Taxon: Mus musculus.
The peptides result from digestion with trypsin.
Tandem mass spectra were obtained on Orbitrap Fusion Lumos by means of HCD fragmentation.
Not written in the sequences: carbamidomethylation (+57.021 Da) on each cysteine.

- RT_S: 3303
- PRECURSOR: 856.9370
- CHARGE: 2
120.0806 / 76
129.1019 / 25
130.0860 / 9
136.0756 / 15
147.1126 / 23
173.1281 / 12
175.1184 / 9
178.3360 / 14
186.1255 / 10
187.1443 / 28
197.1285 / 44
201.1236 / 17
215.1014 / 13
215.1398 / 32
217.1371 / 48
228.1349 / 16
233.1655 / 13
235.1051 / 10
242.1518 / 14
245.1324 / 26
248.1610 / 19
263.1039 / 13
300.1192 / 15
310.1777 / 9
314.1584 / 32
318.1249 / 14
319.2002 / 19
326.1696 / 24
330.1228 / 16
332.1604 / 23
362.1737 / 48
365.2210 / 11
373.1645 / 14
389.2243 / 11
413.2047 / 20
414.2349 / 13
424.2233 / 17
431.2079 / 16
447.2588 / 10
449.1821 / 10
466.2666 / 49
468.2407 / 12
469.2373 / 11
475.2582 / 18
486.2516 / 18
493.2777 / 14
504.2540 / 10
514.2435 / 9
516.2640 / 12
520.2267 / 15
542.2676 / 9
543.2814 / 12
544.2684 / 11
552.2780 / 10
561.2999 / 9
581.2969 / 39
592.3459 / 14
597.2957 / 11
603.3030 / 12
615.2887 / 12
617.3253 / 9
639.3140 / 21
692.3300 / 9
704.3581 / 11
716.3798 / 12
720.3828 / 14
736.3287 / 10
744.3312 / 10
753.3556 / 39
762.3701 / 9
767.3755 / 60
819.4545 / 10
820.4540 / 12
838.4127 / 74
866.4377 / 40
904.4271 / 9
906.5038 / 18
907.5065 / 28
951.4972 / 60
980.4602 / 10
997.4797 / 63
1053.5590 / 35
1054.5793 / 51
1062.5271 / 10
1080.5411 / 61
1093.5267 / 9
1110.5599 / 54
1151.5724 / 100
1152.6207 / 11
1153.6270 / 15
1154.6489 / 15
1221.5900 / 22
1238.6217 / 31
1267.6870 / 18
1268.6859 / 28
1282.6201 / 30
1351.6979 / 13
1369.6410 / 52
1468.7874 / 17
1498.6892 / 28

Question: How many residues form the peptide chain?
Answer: Number of residues: 14.

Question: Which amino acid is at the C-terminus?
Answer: Lysine, i.e. K.

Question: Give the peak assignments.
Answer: 120.0806: immonium F; 129.1019: y1-H2O; 130.0860: y1-NH3; 136.0756: immonium Y; 147.1126: y1; 215.1014: b2; 310.1777: y2; 362.1737: b3; 424.2233: y3; 447.2588: a4; 475.2582: b4; 552.2780: y4; 603.3030: b5; 639.3140: y5; 736.3287: y6-NH3; 753.3556: y6; 866.4377: y7; 980.4602: y8-NH3; 997.4797: y8; 1093.5267: y9-NH3; 1110.5599: y9; 1221.5900: y10-NH3; 1238.6217: y10; 1351.6979: y11

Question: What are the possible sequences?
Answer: VDFLQLMINSQNYK
Reliability: high
Lower-ranked matches: n/a

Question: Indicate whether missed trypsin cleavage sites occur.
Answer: None were missed.

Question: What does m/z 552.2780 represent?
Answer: That's y4 at m/z 552.2780, in other words the last 4 residues (QNYK), charge 1+.

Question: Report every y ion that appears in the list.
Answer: y1, y2, y3, y4, y5, y6, y7, y8, y9, y10 and y11.